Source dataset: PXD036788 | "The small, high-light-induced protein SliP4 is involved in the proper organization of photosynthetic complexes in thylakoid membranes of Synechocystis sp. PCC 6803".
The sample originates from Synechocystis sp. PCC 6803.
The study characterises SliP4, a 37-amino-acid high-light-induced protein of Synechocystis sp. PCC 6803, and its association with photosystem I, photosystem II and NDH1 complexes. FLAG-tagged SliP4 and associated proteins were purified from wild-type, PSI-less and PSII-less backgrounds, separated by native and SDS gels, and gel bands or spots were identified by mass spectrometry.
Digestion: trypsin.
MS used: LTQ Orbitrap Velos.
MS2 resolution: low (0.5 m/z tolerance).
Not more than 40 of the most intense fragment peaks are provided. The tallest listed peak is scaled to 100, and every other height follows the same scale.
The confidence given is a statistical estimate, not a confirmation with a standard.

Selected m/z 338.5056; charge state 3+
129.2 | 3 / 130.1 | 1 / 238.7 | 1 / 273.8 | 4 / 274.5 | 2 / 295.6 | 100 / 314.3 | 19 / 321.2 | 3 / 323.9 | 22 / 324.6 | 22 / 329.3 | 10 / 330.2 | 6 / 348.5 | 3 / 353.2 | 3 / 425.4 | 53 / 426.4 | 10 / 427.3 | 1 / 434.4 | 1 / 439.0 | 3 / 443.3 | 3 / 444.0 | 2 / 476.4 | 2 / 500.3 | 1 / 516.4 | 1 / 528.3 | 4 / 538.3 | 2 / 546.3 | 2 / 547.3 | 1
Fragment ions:
mz,ion
348.5,y3 +NSK
476.4,y4 +K
295.6,y5^2 +L
353.2,y6^2 +D
439.0,y8^2 +GD
129.2,y1-H2O
425.4,b4 or b8-H2O^2
Candidate: HGDDLKNSK
Confidence in the match: 0.99
Mods: none; Calculated monoisotopic mass: 1012.4938 Da; Share of listed intensity explained: 59%; Backbone bonds with an ion: 5 of 8; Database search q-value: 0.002; Neutral mass: 1012.495 Da; Order not fixed by the main ion series: G2-D3, N7-K9